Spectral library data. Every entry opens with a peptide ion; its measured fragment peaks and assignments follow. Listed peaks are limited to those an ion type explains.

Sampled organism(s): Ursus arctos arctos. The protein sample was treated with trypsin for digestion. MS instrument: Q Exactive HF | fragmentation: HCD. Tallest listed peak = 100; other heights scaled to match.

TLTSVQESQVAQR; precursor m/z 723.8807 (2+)
101.071	6	immonium Q
159.113	3	int(SV-CO)
161.092	3	int(TS-CO)
171.076	7	int(TS-H2O)
175.119	13	y(1)
187.108	2	int(SV)
187.144	71	a(2)
189.087	5	int(TS)
215.139	46	b(2)
228.134	5	int(VQ)
258.109	4	int(QE)
270.146	13	int(TSV-H2O)
286.149	2	y(2)-NH3
288.155	2	int(TSV)
298.175	6	b(3)-H2O
303.177	9	y(2)
315.166	2	int(SVQ)
316.186	11	b(3)
374.214	24	y(3)
385.208	16	b(4)-H2O
403.220	3	b(4)
416.211	2	int(TSVQ)
464.236	8	y(8)-H2O++
473.286	11	y(4)
484.277	7	b(5)-H2O
584.318	2	y(5)-NH3
601.341	10	y(5)
612.332	2	b(6)-H2O
671.350	2	y(6)-NH3
688.374	44	y(6)
714.877	3	precursor-H2O++
799.406	4	y(7)-H2O
800.394	2	y(7)-NH3
817.416	52	y(7)
927.464	9	y(8)-H2O
928.450	19	y(8)-NH3
945.474	100	y(8)
1044.544	28	y(9)
1114.557	3	y(10)-NH3
1131.575	41	y(10)
1214.620	3	y(11)-H2O
1232.622	41	y(11)
Conf.: secure

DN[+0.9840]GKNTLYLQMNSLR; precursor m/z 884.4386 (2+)
136.076	4	immonium Y
175.119	13	y(1)
186.124	29	int(GK)
216.098	4	int(NT)
231.061	6	b(2)
288.203	3	y(2)
329.182	3	int(NTL)
375.236	6	y(3)
398.167	12	b(4)-H2O
415.194	5	int(N[+0.9840]GKN)
416.177	6	b(4)
489.278	11	y(4)
512.209	9	b(5)-H2O
513.195	11	b(5)-NH3
530.220	15	b(5)
613.257	5	b(6)-H2O
614.244	4	b(6)-NH3
620.319	20	y(5)
631.268	9	b(6)
716.360	4	a(7)
726.347	5	b(7)-H2O
731.351	5	y(6)-NH3
740.902	3	y(12)++
744.354	7	b(7)
748.377	34	y(6)
760.902	5	y(13)-NH3++
769.414	7	y(13)++
826.923	6	y(14)++
861.462	56	y(7)
875.432	7	precursor-H2O++
875.928	19	precursor-NH3++
907.415	4	b(8)
1007.501	5	y(8)-NH3
1024.525	100	y(8)
1137.610	46	y(9)
1220.645	4	y(10)-H2O
1238.657	52	y(10)
1334.693	6	y(11)-H2O
1335.679	11	y(11)-NH3
1352.701	68	y(11)
Conf.: secure